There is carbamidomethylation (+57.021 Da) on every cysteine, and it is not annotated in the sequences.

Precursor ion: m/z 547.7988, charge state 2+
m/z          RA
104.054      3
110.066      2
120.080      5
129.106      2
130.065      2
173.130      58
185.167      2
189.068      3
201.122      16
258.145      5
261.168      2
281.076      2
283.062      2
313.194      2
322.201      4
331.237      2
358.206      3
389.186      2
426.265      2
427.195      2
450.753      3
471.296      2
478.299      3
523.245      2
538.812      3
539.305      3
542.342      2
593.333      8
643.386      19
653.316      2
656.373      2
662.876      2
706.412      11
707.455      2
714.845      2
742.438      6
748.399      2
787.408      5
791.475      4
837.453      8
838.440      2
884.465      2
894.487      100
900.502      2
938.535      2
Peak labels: 331.237 -> y3 +LAK | 478.299 -> y4 +F | 593.333 -> y5 +D | 706.412 -> y6 +L | 837.453 -> y7 +M | 894.487 -> y8 +G | 201.122 -> b2 +SI | 258.145 -> b3 +G | 389.186 -> b4 +M | 173.130 -> a2 | 189.068 -> internal GM | 104.054 -> M immonium | 120.080 -> F immonium
Plausible peptides:
1. SIGMLDFLAK [0.99]
Modifications: none
Elemental formula: C50H83N11O14S
Precursor mass error: -1.0 ppm
Intensity explained: 71%
Bonds covered: 6 of 9
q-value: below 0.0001
Order taken from the database: S1-I2, L8-K10

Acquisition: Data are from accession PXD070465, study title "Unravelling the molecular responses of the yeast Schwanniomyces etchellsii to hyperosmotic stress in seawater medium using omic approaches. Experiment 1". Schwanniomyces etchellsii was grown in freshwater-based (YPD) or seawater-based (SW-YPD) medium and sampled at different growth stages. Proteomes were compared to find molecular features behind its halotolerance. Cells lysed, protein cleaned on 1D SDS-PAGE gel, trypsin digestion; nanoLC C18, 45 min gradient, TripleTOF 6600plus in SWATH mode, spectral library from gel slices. The sample: organism: Schwanniomyces etchellsii; strain: CECT 11406; material: yeast cells. Protein digestion was performed with trypsin. What were the spectra measured on? TripleTOF 6600+.